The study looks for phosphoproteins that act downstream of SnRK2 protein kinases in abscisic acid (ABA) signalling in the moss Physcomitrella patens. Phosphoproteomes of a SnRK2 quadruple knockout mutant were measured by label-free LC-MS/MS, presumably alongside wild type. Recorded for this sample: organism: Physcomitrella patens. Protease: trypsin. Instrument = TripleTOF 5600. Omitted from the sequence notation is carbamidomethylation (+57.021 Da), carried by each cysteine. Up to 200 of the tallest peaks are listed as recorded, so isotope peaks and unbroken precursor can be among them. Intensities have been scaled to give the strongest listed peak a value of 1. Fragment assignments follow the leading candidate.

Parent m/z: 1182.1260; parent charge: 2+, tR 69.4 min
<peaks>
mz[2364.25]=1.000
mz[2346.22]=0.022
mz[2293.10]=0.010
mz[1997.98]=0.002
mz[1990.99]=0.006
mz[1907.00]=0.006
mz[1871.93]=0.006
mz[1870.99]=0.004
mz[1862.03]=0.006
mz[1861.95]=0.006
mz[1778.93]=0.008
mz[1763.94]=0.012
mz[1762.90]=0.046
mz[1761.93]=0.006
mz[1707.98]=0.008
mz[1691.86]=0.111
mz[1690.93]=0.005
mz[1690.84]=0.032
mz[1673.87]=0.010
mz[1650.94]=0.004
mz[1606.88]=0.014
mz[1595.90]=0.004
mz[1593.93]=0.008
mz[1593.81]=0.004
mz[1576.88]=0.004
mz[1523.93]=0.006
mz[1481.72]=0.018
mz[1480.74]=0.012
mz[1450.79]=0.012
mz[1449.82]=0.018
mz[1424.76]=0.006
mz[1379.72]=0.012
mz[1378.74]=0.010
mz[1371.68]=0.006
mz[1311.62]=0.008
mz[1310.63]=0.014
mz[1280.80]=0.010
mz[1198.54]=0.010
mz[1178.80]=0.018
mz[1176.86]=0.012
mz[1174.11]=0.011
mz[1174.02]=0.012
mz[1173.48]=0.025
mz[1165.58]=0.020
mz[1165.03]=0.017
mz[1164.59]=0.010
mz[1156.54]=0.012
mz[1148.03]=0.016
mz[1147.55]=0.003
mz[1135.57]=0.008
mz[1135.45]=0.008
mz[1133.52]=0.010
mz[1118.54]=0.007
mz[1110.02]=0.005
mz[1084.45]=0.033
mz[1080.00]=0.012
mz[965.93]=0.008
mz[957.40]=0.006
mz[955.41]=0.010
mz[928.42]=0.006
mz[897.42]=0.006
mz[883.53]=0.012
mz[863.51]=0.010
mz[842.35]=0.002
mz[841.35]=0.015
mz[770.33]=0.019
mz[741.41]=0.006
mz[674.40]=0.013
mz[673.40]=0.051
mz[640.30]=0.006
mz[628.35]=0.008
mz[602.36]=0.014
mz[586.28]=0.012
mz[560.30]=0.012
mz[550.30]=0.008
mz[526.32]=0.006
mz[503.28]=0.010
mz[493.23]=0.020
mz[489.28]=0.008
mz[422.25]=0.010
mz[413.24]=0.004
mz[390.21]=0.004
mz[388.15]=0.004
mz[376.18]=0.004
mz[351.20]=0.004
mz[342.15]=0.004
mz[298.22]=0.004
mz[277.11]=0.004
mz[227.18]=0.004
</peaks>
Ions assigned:
* 227.18 = b2
* 493.23 = y5
* 503.28 = b4
* 602.36 = b5
* 673.40 = b6
* 674.40 = b6+i
* 770.33 = y8
* 883.53 = b8
* 955.41 = y10
* 1084.45 = y11
* 1310.63 = y13
* 1311.62 = y13+i
* 1480.74 = y15
* 1576.88 = b15-NH3
* 1593.81 = y16
* 1593.93 = b15
* 1650.94 = b16
* 1673.87 = y17-NH3
* 1690.84 = y17
* 1690.93 = b17-NH3
* 1707.98 = b17
* 1761.93 = y18
Assignment: LLFEVAPLGLLIENAGGYSSDGK
Confidence: fairly high
Not ruled out: n/a
Molecular formula: C108H171N25O34
Precursor error: -1.9 ppm
Intensity explained: 15%
Observed mass: 2362.237 Da
Order taken from the database: F3-E4, G9-L10, N14-A15, S19-K23